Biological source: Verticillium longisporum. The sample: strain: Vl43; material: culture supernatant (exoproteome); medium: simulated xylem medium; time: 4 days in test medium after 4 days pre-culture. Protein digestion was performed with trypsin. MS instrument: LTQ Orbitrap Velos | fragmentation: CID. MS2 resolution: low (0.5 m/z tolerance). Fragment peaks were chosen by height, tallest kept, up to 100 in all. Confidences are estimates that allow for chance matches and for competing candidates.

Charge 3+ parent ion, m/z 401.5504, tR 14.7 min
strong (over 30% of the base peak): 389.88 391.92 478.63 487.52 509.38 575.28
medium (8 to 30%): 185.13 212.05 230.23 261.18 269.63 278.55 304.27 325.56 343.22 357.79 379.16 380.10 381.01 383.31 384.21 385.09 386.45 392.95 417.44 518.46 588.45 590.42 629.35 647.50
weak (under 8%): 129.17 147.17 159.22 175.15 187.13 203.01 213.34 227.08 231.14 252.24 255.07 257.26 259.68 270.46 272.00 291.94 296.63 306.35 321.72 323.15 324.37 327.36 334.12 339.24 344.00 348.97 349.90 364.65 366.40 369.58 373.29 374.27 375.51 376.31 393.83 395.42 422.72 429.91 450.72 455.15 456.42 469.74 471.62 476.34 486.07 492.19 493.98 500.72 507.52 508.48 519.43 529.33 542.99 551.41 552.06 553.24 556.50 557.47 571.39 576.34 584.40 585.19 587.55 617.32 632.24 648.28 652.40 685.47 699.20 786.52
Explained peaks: y2 +ER = 304.27, y3 +L = 417.44, y4 +T = 518.46, y5 +E = 647.50, y8^2+ +PTQ = 487.52, b2 +TK = 230.23, b3 +P = 327.36, b5 +TQ = 556.50, b6 +E = 685.47, b6^2+ = 343.22, b7 +T = 786.52, y4 isotope = 519.43
Best candidate: TKPTQETLER - high, 99%
Modified residues: none
Molecular formula: C50H87N15O19
Backbone bonds with an ion: 6 of 9
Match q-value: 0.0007
Neutral mass: 1201.629 Da
Order not fixed by the main ion series: T1-K2, T4-Q5, E9-R10